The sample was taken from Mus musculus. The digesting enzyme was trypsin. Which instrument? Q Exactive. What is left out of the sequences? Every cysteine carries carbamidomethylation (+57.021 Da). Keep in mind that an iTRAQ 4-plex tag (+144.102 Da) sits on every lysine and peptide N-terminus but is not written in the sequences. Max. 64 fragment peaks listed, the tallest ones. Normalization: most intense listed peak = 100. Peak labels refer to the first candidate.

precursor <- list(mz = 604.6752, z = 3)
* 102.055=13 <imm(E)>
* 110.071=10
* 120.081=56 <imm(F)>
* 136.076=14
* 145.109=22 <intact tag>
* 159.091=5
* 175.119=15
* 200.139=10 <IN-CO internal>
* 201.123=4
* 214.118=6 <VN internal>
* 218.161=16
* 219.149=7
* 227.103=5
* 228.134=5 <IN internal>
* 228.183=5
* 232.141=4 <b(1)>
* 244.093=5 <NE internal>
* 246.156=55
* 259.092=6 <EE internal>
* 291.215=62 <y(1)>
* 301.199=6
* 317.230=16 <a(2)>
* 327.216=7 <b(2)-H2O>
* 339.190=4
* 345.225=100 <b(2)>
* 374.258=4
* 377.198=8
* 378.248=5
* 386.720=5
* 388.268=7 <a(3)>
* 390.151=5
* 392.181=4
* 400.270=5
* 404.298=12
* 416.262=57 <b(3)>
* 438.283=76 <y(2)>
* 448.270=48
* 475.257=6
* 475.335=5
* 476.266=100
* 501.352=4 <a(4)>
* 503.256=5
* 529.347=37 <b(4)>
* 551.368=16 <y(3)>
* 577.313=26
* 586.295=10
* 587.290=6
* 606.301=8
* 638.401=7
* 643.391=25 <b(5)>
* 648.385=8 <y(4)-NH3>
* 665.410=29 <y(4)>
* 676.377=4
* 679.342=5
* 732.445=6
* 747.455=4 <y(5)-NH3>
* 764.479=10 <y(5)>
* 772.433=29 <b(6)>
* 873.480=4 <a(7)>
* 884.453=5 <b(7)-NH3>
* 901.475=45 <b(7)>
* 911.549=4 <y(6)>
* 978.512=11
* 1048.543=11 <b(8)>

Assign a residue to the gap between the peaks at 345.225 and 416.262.
A gap of 71.037 fits alanine (A), residue mass 71.037.

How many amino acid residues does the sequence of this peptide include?
It contains 13 residues.

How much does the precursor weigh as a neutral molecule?
1811.004 Da, obtained as 3 × (m/z − 1.00728).

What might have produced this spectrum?
SLAINEEFVNIFK
ID confidence: 0.99

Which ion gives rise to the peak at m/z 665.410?
You are looking at y(4) at m/z 665.410, which corresponds to the last 4 residues (NIFK), charge 1+.